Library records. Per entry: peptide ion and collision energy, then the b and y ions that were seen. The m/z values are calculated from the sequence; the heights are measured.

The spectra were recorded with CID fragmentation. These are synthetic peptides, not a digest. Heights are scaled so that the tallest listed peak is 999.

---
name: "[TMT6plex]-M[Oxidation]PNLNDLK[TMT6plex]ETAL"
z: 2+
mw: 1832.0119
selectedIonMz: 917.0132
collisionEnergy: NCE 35
ions:
  377.206: 250  # b1
  728.914: 999  # y11++
  765.424: 250  # b9++
  815.428: 250  # b5
  851.466: 749  # b11++
  903.571: 749  # y6
  930.455: 250  # b6
  1456.821: 749  # y11

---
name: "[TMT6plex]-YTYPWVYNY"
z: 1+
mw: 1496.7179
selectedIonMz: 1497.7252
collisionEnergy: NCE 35
ions:
  494.281: 120  # b2
  657.345: 519  # b3
  754.397: 60  # b4
  841.388: 210  # y6
  940.477: 460  # b5
  1004.451: 90  # y7
  1039.545: 999  # b6
  1105.499: 20  # y8
  1202.608: 529  # b7
  1316.651: 440  # b8

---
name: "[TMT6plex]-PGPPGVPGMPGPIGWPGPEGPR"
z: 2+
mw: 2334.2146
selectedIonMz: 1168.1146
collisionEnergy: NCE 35
ions:
  329.193: 20  # y3
  384.244: 70  # b2
  481.297: 30  # b3
  555.289: 20  # y5
  612.310: 20  # y6
  635.371: 270  # b5
  658.841: 30  # y13++
  709.363: 240  # y7
  734.440: 529  # b6
  752.872: 10  # y15++
  801.398: 20  # y16++
  831.493: 10  # b7
  850.932: 20  # y17++
  879.443: 20  # y18++
  888.514: 80  # b8
  895.442: 60  # y8
  927.970: 10  # y19++
  952.464: 120  # y9
  976.496: 250  # y20++
  1019.555: 310  # b9
  1065.548: 30  # y10
  1116.607: 20  # b10
  1173.629: 20  # b11
  1219.622: 30  # y12
  1270.682: 10  # b12
  1316.675: 500  # y13
  1383.766: 60  # b13
  1440.787: 40  # b14
  1447.715: 60  # y14
  1504.737: 40  # y15
  1601.789: 999  # y16
  1626.866: 130  # b15
  1700.858: 30  # y17
  1723.919: 10  # b16
  1757.879: 30  # y18
  1780.941: 10  # b17
  1854.932: 70  # y19
  1951.985: 80  # y20

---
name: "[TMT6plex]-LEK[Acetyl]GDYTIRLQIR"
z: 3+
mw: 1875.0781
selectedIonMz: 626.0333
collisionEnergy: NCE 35
ions:
  288.203: 10  # y2
  321.705: 20  # b3++
  343.254: 70  # b1
  407.729: 10  # b5++
  416.262: 20  # y3
  450.293: 20  # y7++
  472.297: 80  # b2
  489.261: 60  # b6++
  529.346: 90  # y4
  531.825: 999  # y8++
  539.785: 30  # b7++
  589.338: 30  # y9++
  596.327: 20  # b8++
  617.849: 50  # y10++
  642.402: 50  # b3
  674.377: 60  # b9++
  685.447: 20  # y5
  699.424: 30  # b4
  702.902: 150  # y11++
  730.919: 10  # b10++
  767.423: 90  # y12++
  794.948: 300  # b11++
  814.451: 699  # b5
  851.490: 210  # b12++
  977.514: 30  # b6
  1062.642: 10  # y8
  1078.562: 20  # b7

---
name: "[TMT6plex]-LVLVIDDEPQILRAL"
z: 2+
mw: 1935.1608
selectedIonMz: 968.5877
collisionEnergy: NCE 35
ions:
  343.254: 190  # b1
  359.240: 10  # y3
  442.323: 350  # b2
  472.324: 40  # y4
  527.798: 40  # y9++
  555.407: 549  # b3
  585.408: 30  # y5
  641.854: 20  # y11++
  654.475: 709  # b4
  713.467: 20  # y6
  767.559: 440  # b5
  797.464: 50  # y14++
  810.520: 769  # y7
  867.522: 220  # b13++
  882.586: 709  # b6
  903.040: 270  # b14++
  939.562: 999  # y8
  997.613: 519  # b7
  1054.589: 849  # y9
  1126.656: 280  # b8
  1169.616: 579  # y10
  1282.700: 460  # y11
  1351.767: 30  # b10
  1381.769: 220  # y12
  1464.851: 30  # b11
  1494.853: 220  # y13
  1577.935: 30  # b12
  1593.921: 140  # y14

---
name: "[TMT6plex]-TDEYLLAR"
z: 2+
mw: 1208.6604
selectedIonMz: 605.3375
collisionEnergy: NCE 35
ions:
  175.119: 100  # y1
  246.156: 40  # y2
  331.218: 90  # b1
  359.240: 50  # y3
  446.245: 999  # b2
  472.324: 60  # y4
  575.287: 430  # b3
  635.388: 500  # y5
  738.351: 430  # b4
  764.430: 939  # y6
  851.435: 769  # b5
  879.457: 190  # y7
  964.519: 509  # b6
  1035.556: 440  # b7

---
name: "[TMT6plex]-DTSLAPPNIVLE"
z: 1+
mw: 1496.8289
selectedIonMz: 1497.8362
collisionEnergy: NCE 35
ions:
  446.245: 20  # b2
  533.277: 110  # b3
  646.361: 310  # b4
  684.393: 10  # y6
  717.398: 999  # b5
  781.445: 949  # y7
  814.451: 80  # b6
  852.483: 60  # y8
  1025.547: 130  # b8
  1138.631: 310  # b9
  1153.646: 10  # y11
  1237.699: 370  # b10
  1350.783: 420  # b11